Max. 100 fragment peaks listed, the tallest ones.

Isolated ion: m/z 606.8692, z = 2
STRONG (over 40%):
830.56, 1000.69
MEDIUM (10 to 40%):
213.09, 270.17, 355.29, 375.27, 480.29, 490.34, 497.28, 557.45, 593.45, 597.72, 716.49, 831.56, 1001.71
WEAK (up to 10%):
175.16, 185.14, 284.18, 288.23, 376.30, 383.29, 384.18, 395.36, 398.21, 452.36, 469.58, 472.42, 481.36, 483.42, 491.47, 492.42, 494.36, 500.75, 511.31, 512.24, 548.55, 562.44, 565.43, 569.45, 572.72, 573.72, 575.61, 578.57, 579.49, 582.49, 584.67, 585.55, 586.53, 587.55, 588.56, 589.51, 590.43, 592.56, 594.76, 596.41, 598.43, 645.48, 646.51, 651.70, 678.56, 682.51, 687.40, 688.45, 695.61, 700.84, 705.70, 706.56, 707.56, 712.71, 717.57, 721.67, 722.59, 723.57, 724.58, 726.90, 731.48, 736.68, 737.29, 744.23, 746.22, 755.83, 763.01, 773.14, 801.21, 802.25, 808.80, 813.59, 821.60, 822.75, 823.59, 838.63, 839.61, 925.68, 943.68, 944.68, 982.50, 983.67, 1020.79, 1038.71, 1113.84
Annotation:
ion	m/z
a2	185.14
b2	213.09
b3	270.17
y2	288.23
a4	355.29
y3	375.27
y3 M+1	376.30
b4	383.29
b4 M+1	384.18
b5-NH3	480.29
b5-NH3 M+1	481.36
y4	490.34
y4 M+1	491.47
b5	497.28
y10^2	557.45
a6	582.49
b6-H2O	592.56
b6-NH3	593.45
parent-H2O^2	597.72
b7-NH3	706.56
b7-NH3 M+1	707.56
y6	716.49
y6 M+1	717.57
b7	723.57
b7 M+1	724.58
y7	830.56
y7 M+1	831.56
b8	838.63
b8 M+1	839.61
y8	943.68
y8 M+1	944.68
y9-NH3	983.67
y9	1000.69
y9 M+1	1001.71
b10	1038.71
Ranked matches: {"VLGLNLLDSIR": "99%"}
Modified residues: none | Chemical formula: C54H97N15O16 | Protein: Putative multiple sugar transport system ATP-binding protein (SAMN02745229_01099, A0A1M5WP58) | Residues: 354-364 | Taxon: Butyrivibrio fibrisolvens | Precursor neutral mass: 1211.724 Da | Stretches of unproven order: none

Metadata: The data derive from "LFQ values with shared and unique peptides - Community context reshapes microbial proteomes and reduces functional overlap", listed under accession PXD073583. Cell pellets sonicated, proteins separated by SDS-PAGE with in-gel digestion, or S-Trap plus basic pH reversed-phase fractionation for pairwise pellets; supernatants enriched with StrataClean beads then gel. C18 nanoLC, CID data-dependent MS/MS on LTQ Orbitrap, Velos Pro or Elite. Recorded for this sample: medium: YCFA medium. The digestion used trypsin. The fragmentation method was CID. Fragment m/z values are accurate only to about 0.5.